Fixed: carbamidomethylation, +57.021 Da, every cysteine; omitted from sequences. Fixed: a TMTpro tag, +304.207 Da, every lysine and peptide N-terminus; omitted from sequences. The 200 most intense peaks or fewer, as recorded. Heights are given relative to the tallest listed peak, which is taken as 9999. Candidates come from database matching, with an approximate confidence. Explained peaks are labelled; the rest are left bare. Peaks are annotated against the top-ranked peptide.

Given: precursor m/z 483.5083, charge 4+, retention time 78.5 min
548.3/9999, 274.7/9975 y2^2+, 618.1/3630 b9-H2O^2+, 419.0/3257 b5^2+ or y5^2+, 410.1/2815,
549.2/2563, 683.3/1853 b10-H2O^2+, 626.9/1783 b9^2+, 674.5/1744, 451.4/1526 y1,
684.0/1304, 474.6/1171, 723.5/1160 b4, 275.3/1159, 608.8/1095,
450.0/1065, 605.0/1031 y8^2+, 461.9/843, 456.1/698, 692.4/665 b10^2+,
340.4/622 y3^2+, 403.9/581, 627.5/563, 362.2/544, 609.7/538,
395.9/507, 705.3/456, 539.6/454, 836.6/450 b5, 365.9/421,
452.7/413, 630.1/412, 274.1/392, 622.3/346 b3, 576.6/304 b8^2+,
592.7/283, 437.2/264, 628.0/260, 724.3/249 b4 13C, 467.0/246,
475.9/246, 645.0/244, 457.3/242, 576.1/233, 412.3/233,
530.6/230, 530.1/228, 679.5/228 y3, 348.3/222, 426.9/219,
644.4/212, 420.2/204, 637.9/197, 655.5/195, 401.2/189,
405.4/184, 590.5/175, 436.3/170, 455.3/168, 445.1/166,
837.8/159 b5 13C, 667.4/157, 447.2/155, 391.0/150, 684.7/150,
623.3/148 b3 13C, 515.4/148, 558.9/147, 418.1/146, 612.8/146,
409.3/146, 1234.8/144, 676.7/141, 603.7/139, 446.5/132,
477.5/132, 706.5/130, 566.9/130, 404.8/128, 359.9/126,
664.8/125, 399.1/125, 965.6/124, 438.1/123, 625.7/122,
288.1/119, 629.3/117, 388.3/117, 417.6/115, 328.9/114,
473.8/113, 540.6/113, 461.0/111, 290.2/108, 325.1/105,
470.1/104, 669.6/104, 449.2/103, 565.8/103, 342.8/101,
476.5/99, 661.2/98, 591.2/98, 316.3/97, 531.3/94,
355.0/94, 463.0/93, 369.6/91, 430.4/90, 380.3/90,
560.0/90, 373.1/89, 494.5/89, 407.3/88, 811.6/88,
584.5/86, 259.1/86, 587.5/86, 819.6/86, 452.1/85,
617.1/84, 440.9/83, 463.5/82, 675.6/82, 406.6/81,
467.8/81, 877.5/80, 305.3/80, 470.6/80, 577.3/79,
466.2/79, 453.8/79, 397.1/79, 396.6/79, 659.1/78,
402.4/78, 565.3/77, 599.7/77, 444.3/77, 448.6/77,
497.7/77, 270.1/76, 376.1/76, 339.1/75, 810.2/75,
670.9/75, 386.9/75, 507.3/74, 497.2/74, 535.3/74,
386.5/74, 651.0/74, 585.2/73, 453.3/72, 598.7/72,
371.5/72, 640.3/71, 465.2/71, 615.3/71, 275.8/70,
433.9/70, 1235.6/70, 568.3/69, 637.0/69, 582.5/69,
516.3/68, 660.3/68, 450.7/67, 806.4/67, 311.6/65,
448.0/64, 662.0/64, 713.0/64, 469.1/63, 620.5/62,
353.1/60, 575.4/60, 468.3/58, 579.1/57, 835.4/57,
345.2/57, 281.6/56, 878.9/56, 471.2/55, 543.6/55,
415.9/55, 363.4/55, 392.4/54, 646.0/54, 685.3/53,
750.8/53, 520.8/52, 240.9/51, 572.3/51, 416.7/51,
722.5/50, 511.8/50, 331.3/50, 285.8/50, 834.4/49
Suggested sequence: MADTIEEGTMPK
Probability: 99%
Molecular formula: C70[13C]14H141N15[15N]4O27S2
Theoretical neutral mass: 1930.0037 Da
Organism: Mus musculus
Observed mass: 1930.004 Da
Peptide ends: one end was not made by the enzyme
Order not shown by the fragments: M1-D3, E6-G8

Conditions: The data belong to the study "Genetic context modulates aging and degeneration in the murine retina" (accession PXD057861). This one is from Mus musculus. Digestion of the proteins employed trypsin. Spectra from Orbitrap Eclipse, fragmentation method CID. Fragments were measured at unit resolution, so match them within 0.5 m/z.